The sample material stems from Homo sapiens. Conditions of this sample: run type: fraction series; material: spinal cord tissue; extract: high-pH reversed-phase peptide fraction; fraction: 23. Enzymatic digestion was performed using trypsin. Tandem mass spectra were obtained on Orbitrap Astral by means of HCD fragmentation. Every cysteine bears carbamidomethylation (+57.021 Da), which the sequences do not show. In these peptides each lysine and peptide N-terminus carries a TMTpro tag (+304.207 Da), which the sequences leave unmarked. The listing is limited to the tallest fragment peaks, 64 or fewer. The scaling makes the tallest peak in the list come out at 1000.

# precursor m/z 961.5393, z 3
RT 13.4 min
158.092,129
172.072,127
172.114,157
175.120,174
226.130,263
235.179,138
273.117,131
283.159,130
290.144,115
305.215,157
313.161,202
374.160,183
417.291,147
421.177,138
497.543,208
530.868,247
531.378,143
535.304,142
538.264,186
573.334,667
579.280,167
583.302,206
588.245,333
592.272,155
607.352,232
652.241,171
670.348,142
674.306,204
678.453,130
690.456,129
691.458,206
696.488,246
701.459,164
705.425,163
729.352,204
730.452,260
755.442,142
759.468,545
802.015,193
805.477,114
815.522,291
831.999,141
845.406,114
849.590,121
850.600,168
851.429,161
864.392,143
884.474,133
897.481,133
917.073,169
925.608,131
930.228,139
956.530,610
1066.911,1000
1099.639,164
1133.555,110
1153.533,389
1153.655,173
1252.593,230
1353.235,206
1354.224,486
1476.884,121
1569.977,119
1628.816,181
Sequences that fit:
  LKPIGSGAQGIVCAAYDAVLDR	90%
Mods: only the fixed ones | Formula: C115[13C]14H214N30[15N]4O37S | Mass error: -0.7 ppm | Explained intensity: 25% | Bonds covered: 9 of 21 | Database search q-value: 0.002 | Protein match: Mitogen-activated protein kinase 10 (MAPK10, P53779) | Position in protein: 67-88 | Species: Homo sapiens | Neutral mass: 2881.596 Da | Peptide ends: one end was not made by the enzyme
Marked peaks:
175.120	y1
290.144	y2
573.334	y5
851.429	y7
1153.533	y10
1252.593	y11
850.600	b2
530.868	b4++
759.468	b10++
158.092	y1-NH3
273.117	y2-NH3
670.348	y6-H2O
417.291	b2-NH3++
305.215	intact tag